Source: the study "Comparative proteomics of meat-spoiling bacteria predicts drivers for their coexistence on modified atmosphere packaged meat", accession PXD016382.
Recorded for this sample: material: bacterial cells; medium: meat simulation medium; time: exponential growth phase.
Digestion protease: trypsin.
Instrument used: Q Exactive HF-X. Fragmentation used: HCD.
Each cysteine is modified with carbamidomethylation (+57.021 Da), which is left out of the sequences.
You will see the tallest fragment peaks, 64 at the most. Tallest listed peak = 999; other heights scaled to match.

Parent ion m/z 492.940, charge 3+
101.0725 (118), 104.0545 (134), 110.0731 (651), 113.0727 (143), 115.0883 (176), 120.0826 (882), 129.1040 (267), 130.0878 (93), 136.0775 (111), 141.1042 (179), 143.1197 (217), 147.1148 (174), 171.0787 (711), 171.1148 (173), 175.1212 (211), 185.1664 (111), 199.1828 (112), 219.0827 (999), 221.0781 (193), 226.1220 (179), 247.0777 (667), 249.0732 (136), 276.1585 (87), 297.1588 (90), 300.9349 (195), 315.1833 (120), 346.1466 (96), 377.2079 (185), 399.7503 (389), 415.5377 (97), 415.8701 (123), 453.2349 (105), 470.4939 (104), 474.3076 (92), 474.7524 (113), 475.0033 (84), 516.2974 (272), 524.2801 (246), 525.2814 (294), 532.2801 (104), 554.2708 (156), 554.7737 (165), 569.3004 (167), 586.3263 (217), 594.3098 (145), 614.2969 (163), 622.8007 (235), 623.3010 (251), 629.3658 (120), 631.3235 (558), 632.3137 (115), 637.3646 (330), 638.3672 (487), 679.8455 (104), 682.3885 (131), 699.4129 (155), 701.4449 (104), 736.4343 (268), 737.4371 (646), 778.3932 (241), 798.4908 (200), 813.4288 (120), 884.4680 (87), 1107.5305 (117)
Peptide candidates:
1) TEKLNIFDNLNR: 0.90
Mods: none; Monoisotopic mass: 1475.7732 Da; Bond coverage: 5 of 11; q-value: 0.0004; Taxon: Carnobacterium maltaromaticum
Peak labels: 175.1212 -> y1 | 516.2974 -> y4 | 631.3235 -> y5 | 778.3932 -> y6 | 586.3263 -> b5 | 699.4129 -> b6 | 614.2969 -> y5-NH3 | 569.3004 -> b5-NH3 | 682.3885 -> b6-NH3 | 120.0826 -> immonium F